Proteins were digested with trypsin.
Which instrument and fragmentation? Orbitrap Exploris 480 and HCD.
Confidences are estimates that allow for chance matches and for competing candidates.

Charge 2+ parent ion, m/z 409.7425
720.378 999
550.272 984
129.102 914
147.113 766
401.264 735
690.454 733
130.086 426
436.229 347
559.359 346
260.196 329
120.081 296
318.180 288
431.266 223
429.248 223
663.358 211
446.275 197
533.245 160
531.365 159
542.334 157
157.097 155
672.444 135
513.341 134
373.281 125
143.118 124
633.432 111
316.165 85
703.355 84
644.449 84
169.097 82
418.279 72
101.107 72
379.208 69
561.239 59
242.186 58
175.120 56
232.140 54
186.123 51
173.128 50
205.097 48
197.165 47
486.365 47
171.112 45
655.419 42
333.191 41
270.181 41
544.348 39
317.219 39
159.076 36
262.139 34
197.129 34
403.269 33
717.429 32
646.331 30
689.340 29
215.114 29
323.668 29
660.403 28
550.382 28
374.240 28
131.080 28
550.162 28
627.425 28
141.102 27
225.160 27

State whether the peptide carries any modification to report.
No, nothing to report.

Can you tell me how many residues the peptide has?
8 residues in total.

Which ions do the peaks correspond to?
| m/z | ion |
|---|---|
| 147.113 | y1 +K |
| 317.219 | y3 +VA |
| 513.341 | y5 +PV |
| 660.403 | y6 +F |
| 717.429 | y7 +G |
| 159.076 | b2 +TG |
| 129.102 | y1-H2O |
| 130.086 | y1-NH3 |
| 131.080 | a2 |
| 101.107 | imm. K |
| 120.081 | imm. F |

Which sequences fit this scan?
TGFPVVAK (85%)
Apparently also in the isolation window: VGINGFGR (2+), giving b2 157.097, y1 175.120, y2 232.140, b3 270.181, y3 379.208, y4 436.229, y5 550.272, y6 663.358, y7 720.378